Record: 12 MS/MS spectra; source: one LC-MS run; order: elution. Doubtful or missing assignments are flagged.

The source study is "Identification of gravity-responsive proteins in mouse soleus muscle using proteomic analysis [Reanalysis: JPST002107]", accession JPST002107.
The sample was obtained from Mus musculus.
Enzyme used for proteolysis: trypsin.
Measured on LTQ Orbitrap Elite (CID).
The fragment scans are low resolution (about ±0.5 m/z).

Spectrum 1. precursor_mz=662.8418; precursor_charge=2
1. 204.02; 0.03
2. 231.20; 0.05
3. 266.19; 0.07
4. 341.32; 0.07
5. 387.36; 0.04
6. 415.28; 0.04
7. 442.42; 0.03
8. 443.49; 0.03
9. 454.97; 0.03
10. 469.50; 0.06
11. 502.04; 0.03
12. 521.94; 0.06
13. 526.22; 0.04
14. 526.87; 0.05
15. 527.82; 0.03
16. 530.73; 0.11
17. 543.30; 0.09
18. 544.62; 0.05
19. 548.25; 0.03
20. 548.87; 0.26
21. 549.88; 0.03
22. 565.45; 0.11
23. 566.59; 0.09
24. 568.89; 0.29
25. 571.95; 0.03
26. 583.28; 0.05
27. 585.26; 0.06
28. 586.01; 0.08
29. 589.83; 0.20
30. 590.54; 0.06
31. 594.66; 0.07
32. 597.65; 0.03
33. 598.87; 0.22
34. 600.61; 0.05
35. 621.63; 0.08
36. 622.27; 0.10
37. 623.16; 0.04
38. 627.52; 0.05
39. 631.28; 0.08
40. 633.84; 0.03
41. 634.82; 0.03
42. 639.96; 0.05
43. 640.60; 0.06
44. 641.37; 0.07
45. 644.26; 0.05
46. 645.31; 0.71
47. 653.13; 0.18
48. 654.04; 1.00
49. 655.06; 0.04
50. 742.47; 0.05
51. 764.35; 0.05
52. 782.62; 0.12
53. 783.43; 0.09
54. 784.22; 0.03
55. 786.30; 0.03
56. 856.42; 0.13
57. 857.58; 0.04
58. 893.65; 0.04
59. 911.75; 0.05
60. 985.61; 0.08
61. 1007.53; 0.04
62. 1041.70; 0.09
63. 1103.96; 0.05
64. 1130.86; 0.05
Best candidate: HGGYKPTDK[+57.0215]HK
Probability correct: 0.60
Other candidates: HGGYKPTDKH[+57.0215]K (confidence 0.15)
The site of the modification is ambiguous.
Observed mass: 1323.669 Da
Fragment annotation (best match):
| m/z | ion |
|---|---|
| 266.19 | y2-H2O |
| 387.36 | a4 |
| 415.28 | b4 |
| 469.50 | y3 |
| 543.30 | b5 |
| 589.83 | b10²⁺ |
| 622.27 | b6-H2O |
| 623.16 | b6-H2O iso1 |
| 640.60 | b6 |
| 654.04 | prec-H2O²⁺ |
| 782.62 | y6 |
| 856.42 | b8 |
| 857.58 | b8 iso1 |
| 893.65 | y7-NH3 |
| 1041.70 | b9 |

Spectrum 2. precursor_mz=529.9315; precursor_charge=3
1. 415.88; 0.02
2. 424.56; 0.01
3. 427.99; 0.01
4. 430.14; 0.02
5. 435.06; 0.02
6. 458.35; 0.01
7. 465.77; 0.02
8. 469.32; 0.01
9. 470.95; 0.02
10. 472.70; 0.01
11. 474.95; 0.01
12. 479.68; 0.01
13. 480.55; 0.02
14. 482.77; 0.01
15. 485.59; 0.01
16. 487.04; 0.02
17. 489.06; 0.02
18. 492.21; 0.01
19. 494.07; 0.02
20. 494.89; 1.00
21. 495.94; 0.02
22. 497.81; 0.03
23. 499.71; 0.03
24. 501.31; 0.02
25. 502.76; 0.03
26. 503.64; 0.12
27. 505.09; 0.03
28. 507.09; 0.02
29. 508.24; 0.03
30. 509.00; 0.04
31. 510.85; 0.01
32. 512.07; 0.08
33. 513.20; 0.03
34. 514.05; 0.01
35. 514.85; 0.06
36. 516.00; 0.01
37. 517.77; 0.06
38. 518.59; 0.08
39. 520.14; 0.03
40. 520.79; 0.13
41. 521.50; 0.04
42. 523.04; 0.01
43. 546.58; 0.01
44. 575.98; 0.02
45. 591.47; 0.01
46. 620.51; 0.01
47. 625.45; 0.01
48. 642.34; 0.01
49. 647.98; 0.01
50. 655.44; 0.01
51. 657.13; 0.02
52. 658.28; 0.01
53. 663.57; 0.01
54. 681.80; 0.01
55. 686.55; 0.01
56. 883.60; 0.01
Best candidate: no peptide assigned
Observed mass: 1586.773 Da

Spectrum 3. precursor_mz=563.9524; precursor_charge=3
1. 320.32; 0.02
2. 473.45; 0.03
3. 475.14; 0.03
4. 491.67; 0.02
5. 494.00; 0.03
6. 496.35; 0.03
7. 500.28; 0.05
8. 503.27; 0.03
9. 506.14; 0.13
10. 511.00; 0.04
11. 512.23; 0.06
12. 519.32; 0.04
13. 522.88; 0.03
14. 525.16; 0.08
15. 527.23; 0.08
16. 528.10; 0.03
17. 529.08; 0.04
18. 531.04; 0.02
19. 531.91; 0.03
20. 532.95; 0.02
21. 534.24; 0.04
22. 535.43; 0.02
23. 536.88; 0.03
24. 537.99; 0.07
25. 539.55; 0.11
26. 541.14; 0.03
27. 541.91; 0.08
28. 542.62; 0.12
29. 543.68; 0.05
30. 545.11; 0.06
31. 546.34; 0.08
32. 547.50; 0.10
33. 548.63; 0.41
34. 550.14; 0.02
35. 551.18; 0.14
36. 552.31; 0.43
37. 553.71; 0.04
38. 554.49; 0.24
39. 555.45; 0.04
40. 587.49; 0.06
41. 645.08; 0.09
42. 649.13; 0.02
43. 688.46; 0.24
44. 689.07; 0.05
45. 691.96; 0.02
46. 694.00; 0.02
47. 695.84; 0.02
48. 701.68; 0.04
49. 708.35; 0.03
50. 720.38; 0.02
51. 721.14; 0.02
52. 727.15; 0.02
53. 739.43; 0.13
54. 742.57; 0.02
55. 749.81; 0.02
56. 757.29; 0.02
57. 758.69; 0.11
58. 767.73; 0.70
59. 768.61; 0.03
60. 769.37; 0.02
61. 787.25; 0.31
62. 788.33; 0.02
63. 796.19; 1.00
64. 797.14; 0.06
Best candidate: VGGTSDVEVNEKK[+57.0215]DR
Probability correct: 0.25
Other candidates: VGGTSDVEVNE[+57.0215]KKDR (confidence 0.25); VGGTSDVEVNEKKD[+57.0215]R (confidence 0.10); VGGTSDVEVNEK[+57.0215]KDR (confidence 0.10)
The site of the modification is ambiguous.
Observed mass: 1688.835 Da
Fragment annotation (best match):
| m/z | ion |
|---|---|
| 506.14 | b14³⁺ or y13-H2O³⁺ |
| 645.08 | y10²⁺ |
| 688.46 | y11²⁺ |
| 758.69 | b14²⁺ or y13-H2O²⁺ |
| 767.73 | y13²⁺ |
| 796.19 | y14²⁺ |

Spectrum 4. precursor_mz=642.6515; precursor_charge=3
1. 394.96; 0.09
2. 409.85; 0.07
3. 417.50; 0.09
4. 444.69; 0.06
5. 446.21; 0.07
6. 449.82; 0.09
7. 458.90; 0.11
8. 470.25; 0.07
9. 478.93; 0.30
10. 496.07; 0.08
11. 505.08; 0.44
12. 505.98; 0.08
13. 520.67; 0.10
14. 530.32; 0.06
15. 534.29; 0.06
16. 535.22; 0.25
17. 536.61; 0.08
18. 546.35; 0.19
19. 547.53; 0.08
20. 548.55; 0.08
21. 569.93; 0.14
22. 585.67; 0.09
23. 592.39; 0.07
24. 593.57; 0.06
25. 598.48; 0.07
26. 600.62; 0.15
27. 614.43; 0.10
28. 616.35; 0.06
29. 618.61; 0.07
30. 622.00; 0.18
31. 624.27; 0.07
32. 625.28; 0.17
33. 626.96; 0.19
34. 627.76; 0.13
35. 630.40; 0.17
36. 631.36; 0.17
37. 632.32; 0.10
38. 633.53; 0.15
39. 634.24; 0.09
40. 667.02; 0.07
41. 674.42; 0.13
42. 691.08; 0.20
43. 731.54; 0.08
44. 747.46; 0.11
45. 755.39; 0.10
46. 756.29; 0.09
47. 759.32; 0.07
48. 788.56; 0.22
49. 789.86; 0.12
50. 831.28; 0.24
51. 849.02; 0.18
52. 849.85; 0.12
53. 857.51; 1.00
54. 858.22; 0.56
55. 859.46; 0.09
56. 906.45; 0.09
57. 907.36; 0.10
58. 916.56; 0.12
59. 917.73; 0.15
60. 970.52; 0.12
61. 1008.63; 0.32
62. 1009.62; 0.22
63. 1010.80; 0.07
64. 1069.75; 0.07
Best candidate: IVYGH[+57.0215]LDDPANQEIER
Probability correct: 0.40
Other candidates: IVYGHLD[+57.0215]DPANQEIER (confidence 0.20); IVYGHLDD[+57.0215]PANQEIER (confidence 0.10)
The site of the modification is ambiguous.
Observed mass: 1924.933 Da
Fragment annotation (best match):
| m/z | ion |
|---|---|
| 394.96 | y6²⁺ |
| 417.50 | y3 |
| 478.93 | y8²⁺ |
| 534.29 | b9²⁺ |
| 536.61 | y9²⁺ |
| 546.35 | y4 |
| 547.53 | y4 iso1 |
| 569.93 | b10²⁺ |
| 626.96 | b11²⁺ |
| 674.42 | y5 |
| 691.08 | b12²⁺ |
| 747.46 | y12²⁺ |
| 755.39 | b13²⁺ |
| 788.56 | y6 |
| 857.51 | y14²⁺ |
| 907.36 | y15²⁺ |
| 970.52 | b8 |

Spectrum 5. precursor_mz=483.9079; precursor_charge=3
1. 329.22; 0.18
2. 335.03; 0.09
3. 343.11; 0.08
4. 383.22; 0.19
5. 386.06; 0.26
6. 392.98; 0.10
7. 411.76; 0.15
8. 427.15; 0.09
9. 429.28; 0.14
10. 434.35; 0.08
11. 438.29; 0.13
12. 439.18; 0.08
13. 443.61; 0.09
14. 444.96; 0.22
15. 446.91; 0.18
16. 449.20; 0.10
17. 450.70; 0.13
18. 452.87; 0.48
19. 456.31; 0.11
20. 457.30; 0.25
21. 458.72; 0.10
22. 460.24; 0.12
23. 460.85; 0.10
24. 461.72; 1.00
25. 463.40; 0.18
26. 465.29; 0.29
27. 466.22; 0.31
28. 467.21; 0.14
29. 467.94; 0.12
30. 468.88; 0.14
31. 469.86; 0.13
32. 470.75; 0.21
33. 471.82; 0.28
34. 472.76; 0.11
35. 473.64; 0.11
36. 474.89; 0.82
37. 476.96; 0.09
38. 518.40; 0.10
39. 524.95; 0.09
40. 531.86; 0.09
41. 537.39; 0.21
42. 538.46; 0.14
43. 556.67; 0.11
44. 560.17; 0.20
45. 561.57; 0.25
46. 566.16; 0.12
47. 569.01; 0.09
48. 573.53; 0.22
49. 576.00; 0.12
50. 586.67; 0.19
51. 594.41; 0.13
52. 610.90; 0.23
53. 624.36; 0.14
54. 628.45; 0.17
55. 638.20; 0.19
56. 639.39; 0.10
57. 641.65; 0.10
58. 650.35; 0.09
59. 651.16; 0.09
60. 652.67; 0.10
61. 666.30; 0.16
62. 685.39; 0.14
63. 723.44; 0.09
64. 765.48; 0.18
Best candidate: [+57.0215]-DGDKLVVEC[+57.0215]VMK
Probability correct: 0.45
Other candidates: D[+57.0215]GDKLVVEC[+57.0215]VMK (confidence 0.20); DGDK[+57.0215]LVVEC[+57.0215]VMK (confidence 0.15); DGD[+57.0215]KLVVEC[+57.0215]VMK (confidence 0.05)
The site of the modification is ambiguous.
From protein: Fatty acid-binding protein, adipocyte (Fabp4, P04117); Residues: 110-121; Species: Mus musculus; Observed mass: 1448.702 Da
Fragment annotation (best match):
| m/z | ion |
|---|---|
| 343.11 | b6²⁺ |
| 392.98 | b7²⁺ |
| 457.30 | b8²⁺ |
| 537.39 | y4 or b9²⁺ |
| 610.90 | y10²⁺ |
| 652.67 | b11²⁺ |
| 666.30 | y5 |
| 685.39 | b6 |
| 765.48 | y6 |

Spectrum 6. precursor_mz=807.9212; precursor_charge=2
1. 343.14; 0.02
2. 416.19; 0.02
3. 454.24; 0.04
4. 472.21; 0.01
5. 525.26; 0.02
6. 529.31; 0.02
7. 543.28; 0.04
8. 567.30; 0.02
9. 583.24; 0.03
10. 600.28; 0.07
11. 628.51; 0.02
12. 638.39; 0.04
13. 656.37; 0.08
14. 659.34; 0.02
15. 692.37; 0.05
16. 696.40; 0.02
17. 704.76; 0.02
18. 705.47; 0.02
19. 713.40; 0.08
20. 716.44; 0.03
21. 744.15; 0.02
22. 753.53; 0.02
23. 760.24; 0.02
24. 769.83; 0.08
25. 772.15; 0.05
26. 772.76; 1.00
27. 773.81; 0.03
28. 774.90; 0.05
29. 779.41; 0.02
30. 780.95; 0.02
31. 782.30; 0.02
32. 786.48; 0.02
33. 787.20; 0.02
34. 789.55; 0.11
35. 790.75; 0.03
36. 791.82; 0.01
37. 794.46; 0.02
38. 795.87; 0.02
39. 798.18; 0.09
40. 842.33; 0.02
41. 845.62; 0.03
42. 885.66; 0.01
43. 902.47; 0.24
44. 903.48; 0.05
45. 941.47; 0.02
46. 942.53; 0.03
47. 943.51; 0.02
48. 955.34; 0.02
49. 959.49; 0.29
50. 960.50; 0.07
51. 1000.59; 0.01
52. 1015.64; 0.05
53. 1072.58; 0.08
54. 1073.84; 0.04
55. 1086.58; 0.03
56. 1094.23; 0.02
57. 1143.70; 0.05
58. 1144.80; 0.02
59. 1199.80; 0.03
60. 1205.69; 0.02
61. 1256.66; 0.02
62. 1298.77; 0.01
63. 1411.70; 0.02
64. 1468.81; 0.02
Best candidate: not identified
Observed mass: 1613.828 Da

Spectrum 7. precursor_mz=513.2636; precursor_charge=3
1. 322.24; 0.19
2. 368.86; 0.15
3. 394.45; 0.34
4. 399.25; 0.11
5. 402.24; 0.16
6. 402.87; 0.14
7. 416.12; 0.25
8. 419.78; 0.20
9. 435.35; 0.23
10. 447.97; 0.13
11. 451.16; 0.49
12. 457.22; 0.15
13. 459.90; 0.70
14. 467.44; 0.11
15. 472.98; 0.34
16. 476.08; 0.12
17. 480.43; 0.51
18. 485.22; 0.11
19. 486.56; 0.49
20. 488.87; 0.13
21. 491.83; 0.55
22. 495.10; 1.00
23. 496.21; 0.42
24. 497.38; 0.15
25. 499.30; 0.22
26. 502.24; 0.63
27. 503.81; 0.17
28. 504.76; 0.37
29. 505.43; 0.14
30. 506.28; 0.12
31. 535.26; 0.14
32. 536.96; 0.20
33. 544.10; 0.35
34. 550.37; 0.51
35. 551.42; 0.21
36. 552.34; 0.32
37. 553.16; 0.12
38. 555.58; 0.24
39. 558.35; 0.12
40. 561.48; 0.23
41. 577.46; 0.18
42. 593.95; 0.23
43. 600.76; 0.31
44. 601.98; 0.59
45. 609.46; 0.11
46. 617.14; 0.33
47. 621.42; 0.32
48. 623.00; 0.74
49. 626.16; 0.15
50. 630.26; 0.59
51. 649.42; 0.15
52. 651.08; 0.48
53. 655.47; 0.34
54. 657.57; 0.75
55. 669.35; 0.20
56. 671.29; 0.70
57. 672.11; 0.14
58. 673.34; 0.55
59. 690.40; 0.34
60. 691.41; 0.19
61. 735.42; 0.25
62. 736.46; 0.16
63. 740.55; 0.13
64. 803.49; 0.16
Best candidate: [+57.0215]-ARFEELNADLFR
Probability correct: 0.50
Other candidates: ARFE[+57.0215]ELNADLFR (confidence 0.15); ARFEE[+57.0215]LNADLFR (confidence 0.10)
The site of the modification is ambiguous.
Observed mass: 1536.769 Da
Fragment annotation (best match):
| m/z | ion |
|---|---|
| 322.24 | y2 |
| 402.24 | b6²⁺ |
| 435.35 | y3 |
| 495.10 | b8²⁺ |
| 550.37 | y4 |
| 551.42 | y4 iso1 |
| 552.34 | b9²⁺ |
| 561.48 | b4 |
| 621.42 | y5 |
| 690.40 | b5 |
| 691.41 | b5 iso1 |
| 735.42 | y6 |
| 803.49 | b6 |

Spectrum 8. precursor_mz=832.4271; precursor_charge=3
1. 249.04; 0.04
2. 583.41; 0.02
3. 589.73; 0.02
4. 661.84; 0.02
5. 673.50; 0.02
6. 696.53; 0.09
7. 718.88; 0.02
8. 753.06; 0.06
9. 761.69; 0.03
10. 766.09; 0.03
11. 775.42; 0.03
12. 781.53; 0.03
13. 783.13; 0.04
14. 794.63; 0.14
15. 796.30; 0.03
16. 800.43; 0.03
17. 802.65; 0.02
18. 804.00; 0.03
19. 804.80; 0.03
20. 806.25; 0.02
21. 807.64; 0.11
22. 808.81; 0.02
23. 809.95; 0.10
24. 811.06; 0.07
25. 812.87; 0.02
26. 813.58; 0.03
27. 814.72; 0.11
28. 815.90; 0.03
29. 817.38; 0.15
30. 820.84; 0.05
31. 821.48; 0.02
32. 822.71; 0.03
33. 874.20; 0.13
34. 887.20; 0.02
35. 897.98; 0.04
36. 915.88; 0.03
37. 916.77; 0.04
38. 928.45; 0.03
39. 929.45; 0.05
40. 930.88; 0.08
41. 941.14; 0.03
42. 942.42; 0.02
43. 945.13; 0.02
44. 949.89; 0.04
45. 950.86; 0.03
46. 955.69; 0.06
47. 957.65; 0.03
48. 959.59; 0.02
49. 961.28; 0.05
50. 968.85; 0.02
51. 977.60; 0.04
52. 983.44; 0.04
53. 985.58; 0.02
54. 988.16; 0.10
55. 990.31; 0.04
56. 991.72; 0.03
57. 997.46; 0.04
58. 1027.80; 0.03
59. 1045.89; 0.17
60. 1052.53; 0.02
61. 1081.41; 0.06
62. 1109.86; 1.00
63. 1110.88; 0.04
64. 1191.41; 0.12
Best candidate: IYGADDIELLPEAQNKAEIYTK via the M+1 peak
Probability correct: 0.45
Other candidates: IYGADDIELLPEAQN[+0.9840]KAEIYTK (confidence 0.20); IYGADDIELLPEAQ[+0.9840]NKAEIYTK (confidence 0.15)
Observed mass: 2494.259 Da (M+1 peak)
Fragment annotation (best match):
| m/z | ion |
|---|---|
| 696.53 | y12²⁺ |
| 753.06 | y13²⁺ |
| 794.63 | y21³⁺ |
| 809.95 | y14²⁺ |
| 874.20 | y15²⁺ |
| 930.88 | y16²⁺ |
| 988.16 | y17²⁺ |
| 1045.89 | y18²⁺ |
| 1109.86 | y20²⁺ |
| 1191.41 | y21²⁺ |

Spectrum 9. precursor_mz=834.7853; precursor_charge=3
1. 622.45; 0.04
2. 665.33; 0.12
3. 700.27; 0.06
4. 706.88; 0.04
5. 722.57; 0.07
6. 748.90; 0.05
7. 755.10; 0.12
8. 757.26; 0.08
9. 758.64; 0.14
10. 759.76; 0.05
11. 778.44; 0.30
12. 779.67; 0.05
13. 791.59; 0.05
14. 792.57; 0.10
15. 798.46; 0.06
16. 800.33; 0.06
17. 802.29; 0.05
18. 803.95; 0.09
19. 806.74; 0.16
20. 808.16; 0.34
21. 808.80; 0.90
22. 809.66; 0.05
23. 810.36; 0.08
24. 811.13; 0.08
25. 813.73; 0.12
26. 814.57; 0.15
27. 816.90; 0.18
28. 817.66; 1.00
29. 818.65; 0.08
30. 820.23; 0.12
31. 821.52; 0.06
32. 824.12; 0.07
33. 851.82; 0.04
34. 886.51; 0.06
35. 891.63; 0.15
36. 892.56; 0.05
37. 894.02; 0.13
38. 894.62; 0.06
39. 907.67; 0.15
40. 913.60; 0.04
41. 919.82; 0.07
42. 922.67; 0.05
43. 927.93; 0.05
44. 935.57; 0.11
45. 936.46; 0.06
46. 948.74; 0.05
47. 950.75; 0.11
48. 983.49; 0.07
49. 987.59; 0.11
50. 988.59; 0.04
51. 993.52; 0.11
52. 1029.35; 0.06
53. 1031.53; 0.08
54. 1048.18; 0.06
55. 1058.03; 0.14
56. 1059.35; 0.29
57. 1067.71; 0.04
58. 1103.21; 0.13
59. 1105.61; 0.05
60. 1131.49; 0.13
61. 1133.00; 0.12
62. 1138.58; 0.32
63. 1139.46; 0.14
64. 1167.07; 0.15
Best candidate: GIAFEDVRVPK[+57.0215]ENVLIGEGAGFK
Probability correct: 0.50
Other candidates: GIAFEDVRVPKE[+57.0215]NVLIGEGAGFK (confidence 0.20)
The site of the modification is ambiguous.
Observed mass: 2501.334 Da
Fragment annotation (best match):
| m/z | ion |
|---|---|
| 665.33 | y7 |
| 757.26 | b13²⁺ |
| 758.64 | y14²⁺ |
| 778.44 | y8 |
| 806.74 | b14²⁺ |
| 808.16 | y15²⁺ |
| 891.63 | y9 |
| 892.56 | y9 iso1 |
| 935.57 | y17²⁺ |
| 987.59 | b9 |
| 988.59 | b9 iso1 |
| 993.52 | y18²⁺ |
| 1058.03 | y19²⁺ |
| 1131.49 | y20²⁺ |
| 1167.07 | y21²⁺ |

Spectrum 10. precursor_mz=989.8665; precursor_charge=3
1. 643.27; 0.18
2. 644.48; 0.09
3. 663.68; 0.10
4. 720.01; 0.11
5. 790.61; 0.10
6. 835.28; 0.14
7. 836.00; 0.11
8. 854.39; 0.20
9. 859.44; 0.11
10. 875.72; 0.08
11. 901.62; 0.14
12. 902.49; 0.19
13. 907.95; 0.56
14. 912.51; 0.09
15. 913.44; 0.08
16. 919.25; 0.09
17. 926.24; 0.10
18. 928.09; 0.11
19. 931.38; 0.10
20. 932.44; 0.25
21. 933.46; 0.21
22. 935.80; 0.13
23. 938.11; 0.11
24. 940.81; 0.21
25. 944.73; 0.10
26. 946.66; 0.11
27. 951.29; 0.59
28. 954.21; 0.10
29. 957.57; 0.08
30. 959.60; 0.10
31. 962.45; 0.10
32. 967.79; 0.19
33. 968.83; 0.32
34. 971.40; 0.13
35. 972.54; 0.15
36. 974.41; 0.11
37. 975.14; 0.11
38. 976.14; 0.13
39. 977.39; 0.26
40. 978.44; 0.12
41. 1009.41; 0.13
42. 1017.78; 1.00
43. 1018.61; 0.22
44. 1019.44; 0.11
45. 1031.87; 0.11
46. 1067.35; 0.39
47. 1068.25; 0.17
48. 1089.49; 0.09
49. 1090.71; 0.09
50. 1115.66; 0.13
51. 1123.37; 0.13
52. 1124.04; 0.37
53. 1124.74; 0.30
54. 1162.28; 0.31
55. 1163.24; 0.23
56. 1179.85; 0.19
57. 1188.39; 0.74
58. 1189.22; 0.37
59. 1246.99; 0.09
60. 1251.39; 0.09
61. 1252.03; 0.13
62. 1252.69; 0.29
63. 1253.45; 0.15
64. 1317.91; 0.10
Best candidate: DFAEKELVPIAAQLDREHLFPTAQVK via the M+2 peak
Probability correct: 0.90
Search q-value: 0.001; From protein: Short-chain specific acyl-CoA dehydrogenase, mitochondrial (Acads, Q07417); Residues: 47-72; Species: Mus musculus; Observed mass: 2966.578 Da (M+2 peak)
Fragment annotation:
| m/z | ion |
|---|---|
| 790.61 | y7 |
| 912.51 | y16²⁺ |
| 932.44 | b8 |
| 951.29 | y25³⁺ |
| 968.83 | y17²⁺ |
| 1017.78 | y18²⁺ |
| 1067.35 | y19²⁺ |
| 1124.04 | y20²⁺ |
| 1162.28 | b20²⁺ |
| 1188.39 | y21²⁺ |

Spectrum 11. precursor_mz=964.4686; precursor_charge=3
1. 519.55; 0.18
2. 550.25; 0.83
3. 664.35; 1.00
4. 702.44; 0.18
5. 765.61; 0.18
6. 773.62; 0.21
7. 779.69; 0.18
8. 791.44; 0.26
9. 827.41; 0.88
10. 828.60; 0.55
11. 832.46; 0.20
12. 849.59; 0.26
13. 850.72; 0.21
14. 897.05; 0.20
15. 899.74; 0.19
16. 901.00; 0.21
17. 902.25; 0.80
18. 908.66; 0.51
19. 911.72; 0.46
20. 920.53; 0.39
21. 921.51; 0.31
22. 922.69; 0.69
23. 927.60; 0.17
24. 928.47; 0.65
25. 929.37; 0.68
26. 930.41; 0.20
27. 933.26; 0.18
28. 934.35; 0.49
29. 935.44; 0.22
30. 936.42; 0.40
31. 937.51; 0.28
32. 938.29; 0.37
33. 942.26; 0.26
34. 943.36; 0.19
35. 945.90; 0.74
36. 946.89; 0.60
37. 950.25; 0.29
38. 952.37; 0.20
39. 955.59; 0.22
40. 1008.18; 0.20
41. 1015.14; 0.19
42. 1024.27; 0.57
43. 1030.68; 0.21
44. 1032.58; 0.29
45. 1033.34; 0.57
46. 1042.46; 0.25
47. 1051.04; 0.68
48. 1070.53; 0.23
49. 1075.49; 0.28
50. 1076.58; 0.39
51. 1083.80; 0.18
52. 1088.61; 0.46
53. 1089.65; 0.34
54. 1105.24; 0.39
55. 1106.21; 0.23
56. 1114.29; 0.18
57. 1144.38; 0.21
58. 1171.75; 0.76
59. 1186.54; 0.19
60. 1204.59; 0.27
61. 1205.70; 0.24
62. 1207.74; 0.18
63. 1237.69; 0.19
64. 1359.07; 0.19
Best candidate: not identified
Observed mass: 2890.384 Da

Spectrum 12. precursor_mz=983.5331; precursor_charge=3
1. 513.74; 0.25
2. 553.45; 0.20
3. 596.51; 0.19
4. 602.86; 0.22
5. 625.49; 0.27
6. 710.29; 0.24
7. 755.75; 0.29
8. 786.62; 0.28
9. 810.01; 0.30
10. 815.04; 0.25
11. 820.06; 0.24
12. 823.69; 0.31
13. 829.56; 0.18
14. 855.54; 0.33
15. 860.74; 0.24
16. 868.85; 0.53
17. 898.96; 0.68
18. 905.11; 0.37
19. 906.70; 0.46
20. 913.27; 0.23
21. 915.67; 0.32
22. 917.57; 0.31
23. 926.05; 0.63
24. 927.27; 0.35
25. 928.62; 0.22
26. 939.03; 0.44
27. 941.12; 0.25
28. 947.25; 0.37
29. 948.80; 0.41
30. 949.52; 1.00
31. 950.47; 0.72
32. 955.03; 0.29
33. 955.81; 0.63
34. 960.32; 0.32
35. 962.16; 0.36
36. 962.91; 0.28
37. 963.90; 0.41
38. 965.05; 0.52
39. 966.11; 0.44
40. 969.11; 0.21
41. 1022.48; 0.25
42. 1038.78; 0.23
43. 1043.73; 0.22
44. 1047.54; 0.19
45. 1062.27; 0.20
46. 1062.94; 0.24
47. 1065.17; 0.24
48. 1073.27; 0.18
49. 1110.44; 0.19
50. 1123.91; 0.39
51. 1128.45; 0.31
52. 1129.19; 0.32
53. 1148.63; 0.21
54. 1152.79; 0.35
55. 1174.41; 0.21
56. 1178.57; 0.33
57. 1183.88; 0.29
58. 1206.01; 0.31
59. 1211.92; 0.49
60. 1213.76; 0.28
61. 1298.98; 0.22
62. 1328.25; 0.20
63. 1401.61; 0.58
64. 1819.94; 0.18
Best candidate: TIVAINKDPEAPIFQVADYGIVADLFK via the M+1 peak
Probability correct: 0.60
Other candidates: TIVAINKDPEAPIFQ[+0.9840]VADYGIVADLFK (confidence 0.25)
The extra dalton could be deamidation or an isotope peak.
From protein: Electron transfer flavoprotein subunit alpha, mitochondrial (Etfa, Q99LC5); Residues: 295-321; Species: Mus musculus; Observed mass: 2947.577 Da (M+1 peak)
Fragment annotation (best match):
| m/z | ion |
|---|---|
| 513.74 | y9²⁺ |
| 625.49 | b12²⁺ |
| 755.75 | b14²⁺ |
| 855.54 | b8 or y23³⁺ |
| 898.96 | y16²⁺ |
| 962.16 | b18²⁺ |
| 1043.73 | b19²⁺ |
| 1047.54 | y19²⁺ |
| 1152.79 | b11 |
| 1178.57 | b22²⁺ |
| 1211.92 | y11 |
| 1213.76 | b23²⁺ |
| 1401.61 | b26²⁺ |